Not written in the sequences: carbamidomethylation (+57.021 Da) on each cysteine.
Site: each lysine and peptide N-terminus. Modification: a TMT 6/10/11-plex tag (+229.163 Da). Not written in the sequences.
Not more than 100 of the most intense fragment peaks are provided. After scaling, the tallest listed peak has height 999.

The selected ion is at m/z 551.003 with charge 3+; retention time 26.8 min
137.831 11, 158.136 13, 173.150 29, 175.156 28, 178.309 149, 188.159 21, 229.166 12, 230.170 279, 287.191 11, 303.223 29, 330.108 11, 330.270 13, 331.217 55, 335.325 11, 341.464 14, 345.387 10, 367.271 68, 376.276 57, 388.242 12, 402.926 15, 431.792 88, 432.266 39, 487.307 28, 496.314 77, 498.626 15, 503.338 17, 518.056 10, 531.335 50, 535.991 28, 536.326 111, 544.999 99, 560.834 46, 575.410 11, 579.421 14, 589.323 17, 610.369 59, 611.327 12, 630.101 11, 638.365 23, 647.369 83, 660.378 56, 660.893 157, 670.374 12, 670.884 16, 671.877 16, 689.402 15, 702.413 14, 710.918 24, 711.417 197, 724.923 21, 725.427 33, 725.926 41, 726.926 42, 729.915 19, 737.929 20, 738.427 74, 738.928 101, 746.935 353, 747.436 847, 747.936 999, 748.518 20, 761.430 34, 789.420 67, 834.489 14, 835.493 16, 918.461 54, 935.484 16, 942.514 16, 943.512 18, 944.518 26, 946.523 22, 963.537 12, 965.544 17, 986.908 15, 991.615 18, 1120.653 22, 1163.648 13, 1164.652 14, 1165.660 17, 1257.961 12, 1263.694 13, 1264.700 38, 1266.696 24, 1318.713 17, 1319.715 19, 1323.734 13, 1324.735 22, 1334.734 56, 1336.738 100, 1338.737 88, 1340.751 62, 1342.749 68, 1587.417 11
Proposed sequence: TTVEEEKK (99%)
Modifications: only the fixed ones
Chemical formula: C64[13C]12H130N13[15N]3O23
Cleavages seen: 7 of 7
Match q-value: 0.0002
Protein match: Dehydrin ERD14 (ERD14, P42763)
Residues: 175-182
Protein's organism: Arabidopsis thaliana
Assigned peaks:
230.170 cleaved tag
303.223 a1
331.217 b1
367.271 y2^2
376.276 y1
431.792 y3^2
432.266 b2
487.307 y4-H2O^2
496.314 y4^2
503.338 a3
531.335 b3
544.999 p-H2O^3
560.834 y5^2
610.369 y6^2
638.365 b7^2
660.378 b4
660.893 y7^2
761.430 a5
789.420 b5
918.461 b6
991.615 y4
1120.653 y5

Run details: Sample source (organism): Arabidopsis thaliana. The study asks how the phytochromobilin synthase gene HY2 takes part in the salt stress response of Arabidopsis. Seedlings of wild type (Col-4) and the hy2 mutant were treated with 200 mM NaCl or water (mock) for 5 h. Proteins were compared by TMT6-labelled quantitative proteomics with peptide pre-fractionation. Sample conditions: strain: Col-4; material: seedlings; genotype: wild type; medium: half-strength Murashige and Skoog, 1% sucrose, agar; fraction: 5. Proteins were digested with trypsin. Instrument used: Orbitrap Fusion Lumos. Fragmentation used: HCD.